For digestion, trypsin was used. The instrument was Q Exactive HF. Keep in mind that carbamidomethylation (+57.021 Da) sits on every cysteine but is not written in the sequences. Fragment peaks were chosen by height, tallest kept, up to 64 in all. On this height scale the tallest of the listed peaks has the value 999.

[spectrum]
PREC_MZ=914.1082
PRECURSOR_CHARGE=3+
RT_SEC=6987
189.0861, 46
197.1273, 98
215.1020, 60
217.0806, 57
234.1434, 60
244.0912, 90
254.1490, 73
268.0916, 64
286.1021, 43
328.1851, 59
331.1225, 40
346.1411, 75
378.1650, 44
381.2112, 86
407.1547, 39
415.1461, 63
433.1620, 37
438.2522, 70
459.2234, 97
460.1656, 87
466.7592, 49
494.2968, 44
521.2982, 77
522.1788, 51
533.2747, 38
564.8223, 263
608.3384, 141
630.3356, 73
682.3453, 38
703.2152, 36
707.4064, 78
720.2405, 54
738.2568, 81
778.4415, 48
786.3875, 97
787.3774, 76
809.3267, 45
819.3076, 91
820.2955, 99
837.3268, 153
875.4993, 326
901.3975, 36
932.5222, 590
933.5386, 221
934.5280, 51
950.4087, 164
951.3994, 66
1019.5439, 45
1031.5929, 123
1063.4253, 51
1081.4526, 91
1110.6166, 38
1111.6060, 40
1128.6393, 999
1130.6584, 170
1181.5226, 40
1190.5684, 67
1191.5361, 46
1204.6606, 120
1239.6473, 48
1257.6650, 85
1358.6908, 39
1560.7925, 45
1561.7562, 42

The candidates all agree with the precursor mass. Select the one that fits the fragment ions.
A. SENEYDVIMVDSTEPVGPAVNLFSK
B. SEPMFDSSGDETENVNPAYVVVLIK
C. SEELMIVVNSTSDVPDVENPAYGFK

Best fit: A

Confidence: very high
Peak identities: 1128.6393: y_11+, 932.5222: y_9+, 875.4993: y_8+, 564.8223: y_11++, 950.4087: b_8+, 837.3268: b_7+, 608.3384: y_5+, 1031.5929: y_10+, 820.2955: b_7-NH3+, 197.1273: int PV, 459.2234: int DVIM, 819.3076: b_7-H2O+, 1081.4526: b_9+, 244.0912: int EN, 460.1656: b_4+, 381.2112: y_3+, 1257.6650: y_12+, 738.2568: b_6+, 707.4064: y_6+, 346.1411: int MVD, 254.1490: int PVG, 438.2522: y_8++, 234.1434: y_2+, 215.1020: int DV, 328.1851: int DVI, 217.0806: b_2+, 720.2405: b_6-H2O+, 522.1788: int NEYD, 1063.4253: b_9-H2O+, 466.7592: y_9++, 778.4415: y_7+, 189.0861: a_2+, 809.3267: a_7+, 1560.7925: y_15+, 378.1650: int YDV, 494.2968: y_4+, 1111.6060: y_11-NH3+, 331.1225: b_3+, 407.1547: int NEY, 1110.6166: y_11-H2O+